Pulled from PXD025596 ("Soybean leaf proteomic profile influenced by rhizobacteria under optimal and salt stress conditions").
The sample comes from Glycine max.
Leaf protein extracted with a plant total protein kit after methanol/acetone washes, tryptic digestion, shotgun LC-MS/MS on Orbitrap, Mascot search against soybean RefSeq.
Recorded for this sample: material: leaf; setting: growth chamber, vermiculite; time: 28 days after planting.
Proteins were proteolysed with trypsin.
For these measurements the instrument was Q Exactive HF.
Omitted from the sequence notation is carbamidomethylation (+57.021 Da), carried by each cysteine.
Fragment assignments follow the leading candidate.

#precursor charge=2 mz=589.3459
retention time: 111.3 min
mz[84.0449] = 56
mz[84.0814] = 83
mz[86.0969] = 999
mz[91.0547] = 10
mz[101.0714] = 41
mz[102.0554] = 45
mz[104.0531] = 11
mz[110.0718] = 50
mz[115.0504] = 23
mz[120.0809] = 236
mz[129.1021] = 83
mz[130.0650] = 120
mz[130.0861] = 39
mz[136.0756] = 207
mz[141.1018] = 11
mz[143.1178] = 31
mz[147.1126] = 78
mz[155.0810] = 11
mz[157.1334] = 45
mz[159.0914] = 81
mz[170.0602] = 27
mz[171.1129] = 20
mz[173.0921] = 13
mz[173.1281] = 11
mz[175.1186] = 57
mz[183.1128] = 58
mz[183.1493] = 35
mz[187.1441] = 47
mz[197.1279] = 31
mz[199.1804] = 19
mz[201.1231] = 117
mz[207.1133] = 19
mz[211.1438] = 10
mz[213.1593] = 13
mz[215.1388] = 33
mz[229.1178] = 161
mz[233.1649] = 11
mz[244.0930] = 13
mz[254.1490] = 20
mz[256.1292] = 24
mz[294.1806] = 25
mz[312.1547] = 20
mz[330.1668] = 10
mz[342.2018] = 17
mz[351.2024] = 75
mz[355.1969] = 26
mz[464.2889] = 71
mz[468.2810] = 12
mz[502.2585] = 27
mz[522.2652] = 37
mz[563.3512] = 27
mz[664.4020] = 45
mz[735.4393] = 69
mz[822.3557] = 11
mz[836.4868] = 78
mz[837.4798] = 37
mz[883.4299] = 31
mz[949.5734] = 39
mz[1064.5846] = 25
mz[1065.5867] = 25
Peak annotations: 147.11 is y_1, 294.18 is y_2, 351.20 is y_3, 464.29 is y_4, 563.35 is y_5, 664.40 is y_6, 735.44 is y_7, 836.49 is y_8, 949.57 is y_9, 229.12 is b_2, 342.20 is b_3, 129.10 is y_1-H2O, 130.09 is y_1-NH3, 201.12 is a_2, 143.12 is int LG-CO, 155.08 is int TA-H2O, 171.11 is int LG, 173.09 is int TA, 187.14 is int LT-CO, 197.13 is int LT-H2O, 213.16 is int VL, 215.14 is int LT, 312.15 is int DLT-H2O, 330.17 is int DLT, 84.08 is immonium K-NH3, 86.10 is immonium L/I, 120.08 is immonium F
Call: IDLTATVLGFK (0.99)
Mods: none; Formula: C55H92N12O16; Theoretical neutral mass: 1176.6754 Da; Precursor error: +1.5 ppm; Neutral mass: 1176.677 Da